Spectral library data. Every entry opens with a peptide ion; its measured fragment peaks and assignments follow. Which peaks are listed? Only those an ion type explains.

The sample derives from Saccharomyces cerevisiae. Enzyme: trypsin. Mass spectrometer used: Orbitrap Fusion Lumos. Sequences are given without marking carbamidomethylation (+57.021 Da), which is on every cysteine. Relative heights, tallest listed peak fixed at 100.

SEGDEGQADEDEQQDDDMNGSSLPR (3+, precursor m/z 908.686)
* 175.119[18] y1
* 189.087[13] a2
* 217.082[25] b2
* 227.066[8] int DE-H2O
* 245.077[25] int DE
* 255.145[17] y2-NH3
* 272.172[100] y2
* 302.098[9] int EGD
* 342.094[8] int DED-H2O
* 346.088[10] int DDD
* 355.125[11] int DEQ-H2O
* 360.104[7] int DED
* 371.120[9] b4-H2O
* 373.136[12] int DEQ
* 385.256[19] y3
* 386.167[7] int EQQ
* 389.131[15] b4
* 472.288[26] y4
* 487.179[10] int QQDD
* 500.163[10] b5-H2O
* 501.195[10] int DEQQ
* 518.174[12] b5
* 559.321[23] y5
* 575.194[7] b6
* 598.331[17] y6-H2O
* 616.342[92] y6
* 685.243[12] b7-H2O
* 703.254[17] b7
* 713.358[17] y7-NH3
* 730.385[18] y7
* 756.280[13] b8-H2O
* 774.291[14] b8
* 861.425[11] y8
* 871.307[8] b9-H2O
* 889.316[16] b9
* 1018.362[10] b10
* 1091.475[10] y10
* 1133.388[13] b11
* 1189.481[11] y11-NH3
* 1206.500[13] y11
* 1262.429[8] b12
* 1317.541[11] y12-NH3
Assignment confidence: very high, 99%

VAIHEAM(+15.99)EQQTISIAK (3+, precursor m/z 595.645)
* 171.113[15] b2
* 218.150[35] y2
* 240.098[14] int EQ-H2O
* 251.150[7] int IH
* 258.109[5] int EQ
* 267.109[6] int HE
* 331.234[13] y3
* 371.727[9] y7-H2O++
* 380.193[6] int IHE
* 384.689[19] b7++
* 393.261[6] a4
* 418.266[60] y4
* 421.256[13] b4
* 435.756[7] y8-H2O++
* 449.211[24] b8++
* 451.230[11] int AIHE
* 504.235[5] b9-H2O++
* 513.240[16] b9++
* 531.350[42] y5
* 550.299[21] b5
* 577.269[7] b10++
* 618.788[8] b11-H2O++
* 621.336[52] b6
* 627.793[7] b11++
* 632.398[100] y6
* 704.373[10] b7-CH4SO
* 742.446[19] y7-H2O
* 743.430[34] y7-NH3
* 751.370[6] y13++
* 760.456[84] y7
* 768.371[66] b7
* 833.416[9] b8-CH4SO
* 834.920[8] y15-NH3++
* 843.430[6] y15++
* 869.419[5] a8
* 871.489[19] y8-NH3
* 888.515[13] y8
* 897.413[45] b8
* 1000.534[5] y9-NH3
* 1017.557[10] y9
* 1025.472[24] b9
Assignment confidence: very high, 99%

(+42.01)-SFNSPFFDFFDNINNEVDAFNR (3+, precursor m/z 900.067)
* 175.119[23] y1
* 259.108[28] b2-H2O
* 391.161[21] b3
* 410.170[14] int FFD
* 436.231[24] y3
* 478.194[38] b4
* 507.224[44] int PFFD
* 507.267[51] y4
* 622.294[56] y5
* 721.362[40] y6
* 801.360[26] int PFFDFF
* 850.406[49] y7
* 964.448[37] y8
* 1078.491[100] y9
* 1111.003[28] y18++
* 1305.617[18] y11
* 1420.645[33] y12
Assignment confidence: very high, 99%